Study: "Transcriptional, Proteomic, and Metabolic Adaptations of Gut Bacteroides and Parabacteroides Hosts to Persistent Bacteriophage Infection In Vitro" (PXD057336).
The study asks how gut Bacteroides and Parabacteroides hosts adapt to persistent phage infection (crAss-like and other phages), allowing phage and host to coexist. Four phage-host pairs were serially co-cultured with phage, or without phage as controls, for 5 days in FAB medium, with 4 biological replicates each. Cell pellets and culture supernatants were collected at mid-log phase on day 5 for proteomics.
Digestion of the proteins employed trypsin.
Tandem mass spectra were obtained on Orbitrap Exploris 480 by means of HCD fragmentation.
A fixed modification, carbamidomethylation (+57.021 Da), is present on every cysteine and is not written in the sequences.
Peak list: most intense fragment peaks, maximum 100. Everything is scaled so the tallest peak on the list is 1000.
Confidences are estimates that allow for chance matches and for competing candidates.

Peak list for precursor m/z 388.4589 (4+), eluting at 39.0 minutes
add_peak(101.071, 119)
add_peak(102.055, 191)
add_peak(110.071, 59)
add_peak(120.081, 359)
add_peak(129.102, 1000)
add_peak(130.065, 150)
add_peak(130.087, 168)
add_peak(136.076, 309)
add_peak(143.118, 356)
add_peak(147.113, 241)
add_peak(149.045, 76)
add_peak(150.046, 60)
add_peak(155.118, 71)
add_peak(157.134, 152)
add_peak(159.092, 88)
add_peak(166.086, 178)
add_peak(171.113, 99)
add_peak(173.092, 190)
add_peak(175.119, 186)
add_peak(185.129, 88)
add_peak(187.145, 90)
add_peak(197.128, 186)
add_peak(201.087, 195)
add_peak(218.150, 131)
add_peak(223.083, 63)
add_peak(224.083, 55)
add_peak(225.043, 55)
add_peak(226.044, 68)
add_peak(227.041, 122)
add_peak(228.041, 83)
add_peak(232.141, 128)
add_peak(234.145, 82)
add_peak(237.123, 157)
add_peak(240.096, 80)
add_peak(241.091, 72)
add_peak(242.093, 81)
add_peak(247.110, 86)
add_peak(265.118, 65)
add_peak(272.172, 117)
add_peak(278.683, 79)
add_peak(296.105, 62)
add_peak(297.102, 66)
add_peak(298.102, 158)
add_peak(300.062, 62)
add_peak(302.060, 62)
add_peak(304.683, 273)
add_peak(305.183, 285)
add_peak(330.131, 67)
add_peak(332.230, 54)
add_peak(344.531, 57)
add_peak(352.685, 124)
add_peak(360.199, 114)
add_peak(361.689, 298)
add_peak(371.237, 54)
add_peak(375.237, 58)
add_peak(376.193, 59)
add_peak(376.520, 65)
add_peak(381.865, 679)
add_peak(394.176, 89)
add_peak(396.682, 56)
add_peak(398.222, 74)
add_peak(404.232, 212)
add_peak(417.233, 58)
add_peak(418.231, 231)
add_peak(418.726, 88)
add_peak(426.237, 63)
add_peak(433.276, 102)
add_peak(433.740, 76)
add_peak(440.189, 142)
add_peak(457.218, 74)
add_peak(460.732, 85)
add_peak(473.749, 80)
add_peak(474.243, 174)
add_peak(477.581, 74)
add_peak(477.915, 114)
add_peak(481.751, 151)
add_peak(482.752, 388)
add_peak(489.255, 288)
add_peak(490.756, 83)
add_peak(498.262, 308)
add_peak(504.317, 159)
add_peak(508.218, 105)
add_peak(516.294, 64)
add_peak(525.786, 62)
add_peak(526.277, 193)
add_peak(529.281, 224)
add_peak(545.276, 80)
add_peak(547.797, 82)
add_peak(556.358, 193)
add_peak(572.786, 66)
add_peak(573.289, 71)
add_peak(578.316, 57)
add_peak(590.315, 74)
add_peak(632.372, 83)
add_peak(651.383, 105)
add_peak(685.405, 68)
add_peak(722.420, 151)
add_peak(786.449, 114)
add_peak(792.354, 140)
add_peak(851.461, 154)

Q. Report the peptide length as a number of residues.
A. Peptide length = 15 residues.

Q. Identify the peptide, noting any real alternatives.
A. GLRGGHSGLEINQGR
Estimated probability: 99%
Other contenders: none found

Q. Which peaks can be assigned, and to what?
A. 101.071 imm Q, 102.055 imm E, 110.071 imm H, 143.118 a2, 171.113 b2, 175.119 y1, 232.141 y2, 352.685 b8-H2O²⁺, 360.199 y3, 361.689 b8²⁺, 418.231 b9²⁺, 457.218 y4-NH3, 473.749 b10-H2O²⁺, 474.243 y4, 482.752 b10²⁺, 578.316 b6

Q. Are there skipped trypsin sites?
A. 1: after R3.